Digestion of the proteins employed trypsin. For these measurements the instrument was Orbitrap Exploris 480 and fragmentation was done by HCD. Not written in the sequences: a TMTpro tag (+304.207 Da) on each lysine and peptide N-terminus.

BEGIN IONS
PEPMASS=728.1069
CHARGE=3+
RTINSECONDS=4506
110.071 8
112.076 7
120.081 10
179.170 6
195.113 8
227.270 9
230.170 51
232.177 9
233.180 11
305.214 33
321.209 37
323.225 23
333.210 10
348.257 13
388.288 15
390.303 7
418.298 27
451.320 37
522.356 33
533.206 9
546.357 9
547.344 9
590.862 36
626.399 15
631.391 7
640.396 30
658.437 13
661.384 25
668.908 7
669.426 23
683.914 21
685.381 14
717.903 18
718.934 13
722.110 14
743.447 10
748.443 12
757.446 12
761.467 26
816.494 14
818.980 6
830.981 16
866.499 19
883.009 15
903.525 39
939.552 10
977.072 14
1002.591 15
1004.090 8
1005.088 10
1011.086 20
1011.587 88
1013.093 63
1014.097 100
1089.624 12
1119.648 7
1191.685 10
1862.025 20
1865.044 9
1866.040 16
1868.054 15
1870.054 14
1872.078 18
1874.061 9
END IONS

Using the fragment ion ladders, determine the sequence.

Charge 3+ and m/z 728.1069 put the neutral mass of the precursor at 2181.299 Da.

Start at 19.018 (water plus a proton) and follow the y series from the C-terminus:
y1 451.320: +432.302 = K(+304.21)
y2 522.356: +71.036 = A
y3 669.426: +147.070 = F
y4 816.494: +147.068 = F
y5 903.525: +87.031 = S
y6 1002.591: +99.066 = V
y7 1089.624: +87.033 = S
Subtract the last y ion from the whole peptide (MH+): 1092.68 = a gap, not read here

b series read N-terminus first; origin at a proton (1.007):
b1 418.298: +417.291 = L/I with the terminal +304.21
b2 546.357: +128.059 = Q
b3 661.384: +115.027 = D

Between the cleavages of b 661.384 and y 1089.624, by the precursor mass: 432.31 = K(+304.21)

The spectrum matches IQDKSVSFFAK, whose calculated mass is 2181.298 Da. These steps cannot tell L from I.

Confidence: very high
Labelled peaks: immonium F (120.081), cleaved tag (305.214), a1 (390.303), b1 (418.298), y1 (451.320), y2 (522.356), b2 (546.357), b4(2+) (547.344), b5(2+) (590.862), b6-H2O(2+) (631.391), b6(2+) (640.396), b3 (661.384), y3 (669.426), b7(2+) (683.914), b8-H2O(2+) (748.443), b8(2+) (757.446), y8(2+) (761.467), y4 (816.494), y9(2+) (818.980), b9(2+) (830.981), b10(2+) (866.499), y10(2+) (883.009), y5 (903.525), y6 (1002.591), y7 (1089.624)